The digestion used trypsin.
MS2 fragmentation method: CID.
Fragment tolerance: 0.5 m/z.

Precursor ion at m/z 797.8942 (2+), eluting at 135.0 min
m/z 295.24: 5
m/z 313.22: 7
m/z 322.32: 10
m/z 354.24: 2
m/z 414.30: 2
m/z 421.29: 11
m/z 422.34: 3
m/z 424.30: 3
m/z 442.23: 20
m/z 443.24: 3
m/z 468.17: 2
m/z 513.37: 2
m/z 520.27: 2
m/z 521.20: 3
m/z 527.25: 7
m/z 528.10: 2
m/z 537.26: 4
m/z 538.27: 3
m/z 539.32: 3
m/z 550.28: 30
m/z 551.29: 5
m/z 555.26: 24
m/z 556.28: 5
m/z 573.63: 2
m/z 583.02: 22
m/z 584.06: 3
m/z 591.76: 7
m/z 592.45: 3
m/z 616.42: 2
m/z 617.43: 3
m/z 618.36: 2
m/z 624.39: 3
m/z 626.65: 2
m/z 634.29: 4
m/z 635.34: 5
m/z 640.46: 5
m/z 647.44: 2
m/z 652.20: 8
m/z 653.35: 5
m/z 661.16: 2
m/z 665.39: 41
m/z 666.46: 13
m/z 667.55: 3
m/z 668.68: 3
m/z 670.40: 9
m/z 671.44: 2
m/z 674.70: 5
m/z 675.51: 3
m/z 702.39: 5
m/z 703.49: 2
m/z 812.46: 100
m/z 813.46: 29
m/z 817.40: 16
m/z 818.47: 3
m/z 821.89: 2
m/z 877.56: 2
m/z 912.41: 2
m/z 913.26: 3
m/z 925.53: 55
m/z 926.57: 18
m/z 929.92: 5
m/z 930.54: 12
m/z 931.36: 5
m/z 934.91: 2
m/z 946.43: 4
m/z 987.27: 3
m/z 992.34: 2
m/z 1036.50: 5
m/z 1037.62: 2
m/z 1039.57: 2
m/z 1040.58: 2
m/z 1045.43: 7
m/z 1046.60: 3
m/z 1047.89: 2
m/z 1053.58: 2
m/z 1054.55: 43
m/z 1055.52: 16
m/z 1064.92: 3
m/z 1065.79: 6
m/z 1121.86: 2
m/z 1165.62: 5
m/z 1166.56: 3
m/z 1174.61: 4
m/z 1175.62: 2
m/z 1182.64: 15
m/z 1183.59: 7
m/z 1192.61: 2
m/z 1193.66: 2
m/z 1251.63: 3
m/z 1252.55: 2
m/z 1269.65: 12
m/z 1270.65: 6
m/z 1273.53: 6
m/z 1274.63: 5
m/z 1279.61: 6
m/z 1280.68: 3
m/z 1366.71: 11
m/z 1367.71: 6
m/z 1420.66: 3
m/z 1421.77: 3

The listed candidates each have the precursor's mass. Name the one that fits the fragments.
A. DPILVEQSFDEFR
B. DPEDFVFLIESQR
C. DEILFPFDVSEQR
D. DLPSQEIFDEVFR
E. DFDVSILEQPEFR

DLPSQEIFDEVFR, candidate D. How many b and y ions does each candidate match? 7 for A, 2 for B, 3 for C, 19 for D and 5 for E.

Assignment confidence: 99%
Ion assignments: [(322.32, "y2"), (421.29, "y3"), (550.28, "y4"), (665.39, "y5"), (812.46, "y6"), (925.53, "y7"), (1054.55, "y8"), (1182.64, "y9"), (1269.65, "y10"), (635.34, "y10^2"), (1366.71, "y11"), (670.40, "b6"), (930.54, "b8"), (1174.61, "b10"), (1420.66, "b12"), (1036.50, "y8-H2O"), (1165.62, "y9-NH3"), (583.02, "y9-H2O^2"), (1251.63, "y10-H2O"), (652.20, "b6-H2O"), (912.41, "b8-H2O"), (513.37, "a5"), (422.34, "y3 iso1"), (551.29, "y4 iso1"), (666.46, "y5 iso1"), (671.44, "b6 iso1"), (813.46, "y6 iso1"), (926.57, "y7 iso1"), (931.36, "b8 iso1"), (1055.52, "y8 iso1"), (1166.56, "y9-NH3 iso1"), (1175.62, "b10 iso1"), (1183.59, "y9 iso1"), (1270.65, "y10 iso1"), (1367.71, "y11 iso1"), (1421.77, "b12 iso1")]